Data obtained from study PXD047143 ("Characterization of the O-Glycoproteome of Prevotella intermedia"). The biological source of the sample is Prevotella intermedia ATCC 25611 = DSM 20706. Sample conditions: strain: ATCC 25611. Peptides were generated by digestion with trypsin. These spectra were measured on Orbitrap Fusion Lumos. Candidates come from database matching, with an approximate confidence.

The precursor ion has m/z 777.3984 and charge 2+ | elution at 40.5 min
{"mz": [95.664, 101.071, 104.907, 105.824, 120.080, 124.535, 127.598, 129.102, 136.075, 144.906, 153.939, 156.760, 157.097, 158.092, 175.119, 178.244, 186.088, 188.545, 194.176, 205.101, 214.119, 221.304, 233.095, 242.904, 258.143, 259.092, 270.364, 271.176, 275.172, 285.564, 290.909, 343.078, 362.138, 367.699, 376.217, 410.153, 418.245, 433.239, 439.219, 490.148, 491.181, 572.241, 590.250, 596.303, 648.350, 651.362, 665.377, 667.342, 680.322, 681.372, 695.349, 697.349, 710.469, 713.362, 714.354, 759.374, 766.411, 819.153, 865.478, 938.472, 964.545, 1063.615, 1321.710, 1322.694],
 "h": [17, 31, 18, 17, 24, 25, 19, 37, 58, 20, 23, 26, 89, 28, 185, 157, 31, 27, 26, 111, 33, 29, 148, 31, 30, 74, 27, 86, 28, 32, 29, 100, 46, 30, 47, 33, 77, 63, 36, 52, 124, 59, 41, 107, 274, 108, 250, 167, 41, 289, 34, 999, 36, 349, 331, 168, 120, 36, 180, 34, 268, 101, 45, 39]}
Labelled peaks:
y2 +QK	275.172
y3 +T	376.217
y4 +G	433.239
y5 +Y	596.303
y6 +A	667.342
y7 +V	766.411
y8 +V	865.478
y9 +V	964.545
y10 +V	1063.615
y12 +EE	1321.710
b2 +TM	233.095
b3 +E	362.138
b4 +E	491.181
b5 +V	590.250
y1-H2O	129.102
y2-NH3	258.143
b5-H2O	572.241
a2	205.101
imm. Q	101.071
imm. Y	136.075
Ranking:
  TMEEVVVVAYGTQK (confidence 99%)
Elemental formula: C68H112N16O23S
Calculated mass: 1552.7807 Da
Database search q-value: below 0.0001
Observed mass: 1552.782 Da